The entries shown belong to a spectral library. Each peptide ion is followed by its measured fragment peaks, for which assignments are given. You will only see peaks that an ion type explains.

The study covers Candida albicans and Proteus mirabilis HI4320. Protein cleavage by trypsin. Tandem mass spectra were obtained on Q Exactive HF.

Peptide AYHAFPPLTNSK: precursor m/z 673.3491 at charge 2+
756.425 <100> y7
372.167 <91> b3
209.103 <41> int(HA)
443.204 <40> b4
354.156 <39> b3-H2O
136.076 <25> immonium Y
449.235 <24> y4
659.374 <23> y6
234.145 <19> y2
129.102 <19> y1-H2O
903.491 <16> y8
181.109 <15> int(HA-CO)
590.273 <15> b5
739.404 <14> y7-NH3
147.113 <14> y1
348.188 <14> y3
738.416 <12> y7-H2O
356.172 <12> int(HAF)
207.112 <11> a2
130.087 <10> y1-NH3
301.128 <10> int(YH)
308.198 <10> int(PPL)
415.207 <9> a4
120.081 <9> immonium F
974.536 <8> y9
409.246 <8> int(PPLT)
523.287 <8> int(PPLTN)
217.135 <7> int(FP-CO)
610.321 <7> int(PPLTNS)
245.130 <6> int(FP)
216.135 <6> y2-H2O
641.359 <5> y6-H2O
331.163 <5> y3-NH3
344.169 <5> b6²⁺
211.144 <5> int(PL)
642.350 <4> y6-NH3
183.150 <4> int(PL-CO)
216.098 <4> int(TN)
885.488 <4> y8-H2O
235.108 <3> b2
Probability: 99%

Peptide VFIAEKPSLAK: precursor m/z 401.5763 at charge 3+
120.081 <100> immonium F
129.102 <55> y1-H2O
147.113 <25> y1
515.319 <22> y5
130.086 <21> y1-NH3
219.149 <17> a2
201.123 <10> y2-NH3
218.151 <7> y2
843.488 <7> y8
369.213 <6> int(PSLA)
418.263 <5> y4
643.413 <4> y6
298.177 <4> int(PSL)
Probability: 99%

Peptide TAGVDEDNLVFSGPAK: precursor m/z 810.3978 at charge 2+
230.114 <100> b3
606.325 <86> y6
173.092 <78> b2
145.097 <76> a2
129.102 <63> y1-H2O
459.256 <60> y5
372.224 <59> y4
705.394 <42> y7
315.203 <34> y3
301.187 <27> a4
1291.622 <21> y12
343.162 <15> int(DNL)
1047.553 <15> y10
120.081 <15> immonium F
245.077 <13> int(DE)
818.478 <13> y8
147.113 <12> y1
932.527 <12> y9
272.124 <11> int(GVD)
157.097 <11> int(GV)
1176.587 <9> y11
360.102 <8> int(DED)
201.124 <8> y2-NH3
212.103 <8> b3-H2O
242.113 <7> int(SGP)
155.082 <7> b2-H2O
329.182 <7> b4
217.081 <7> int(DE-CO)
200.139 <7> y2-H2O
313.151 <6> int(SGPA)
228.134 <6> int(NL)
474.149 <6> int(DEDN)
297.193 <6> y3-H2O
218.151 <6> y2
130.087 <6> y1-NH3
169.098 <6> int(PA)
426.200 <5> b5-H2O
472.204 <5> int(EDNL)
588.315 <5> y6-H2O
226.119 <5> int(GPA)
215.102 <5> int(VD)
230.077 <5> int(DN)
444.208 <4> b5
359.121 <4> int(EDN)
341.110 <4> int(EDN-H2O)
Probability: 99%

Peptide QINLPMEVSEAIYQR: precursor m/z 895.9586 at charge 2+
1322.648 <100> y11
356.193 <40> b3
339.166 <37> b3-NH3
214.155 <32> a2
338.183 <32> b3-H2O
175.119 <23> y1
242.150 <23> b2
225.124 <20> b2-NH3
866.442 <18> y7
650.364 <18> y5
358.143 <17> int(PME)
136.076 <17> immonium Y
965.505 <15> y8
1549.772 <12> y13
457.211 <11> int(PMEV)
1094.553 <11> y9
224.140 <10> b2-H2O
228.134 <10> int(IN)
201.106 <9> int(PM-CO)
452.255 <9> b4-NH3
466.239 <9> y3
451.269 <8> b4-H2O
229.099 <7> int(PM)
200.140 <7> int(IN-CO)
314.172 <6> int(EAI)
449.219 <5> y3-NH3
Probability: 99%

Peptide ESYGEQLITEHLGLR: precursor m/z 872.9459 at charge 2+
136.076 <100> immonium Y
938.537 <48> y8
825.457 <45> y7
175.119 <34> y1
1051.621 <31> y9
345.224 <23> y3
595.366 <22> y5
724.412 <17> y6
1179.682 <13> y10
517.315 <12> y9-H2O²⁺
362.137 <12> b3-H2O
458.308 <10> y4
1162.661 <10> y10-NH3
1365.735 <10> y12
548.206 <9> b5-H2O
Probability: 99%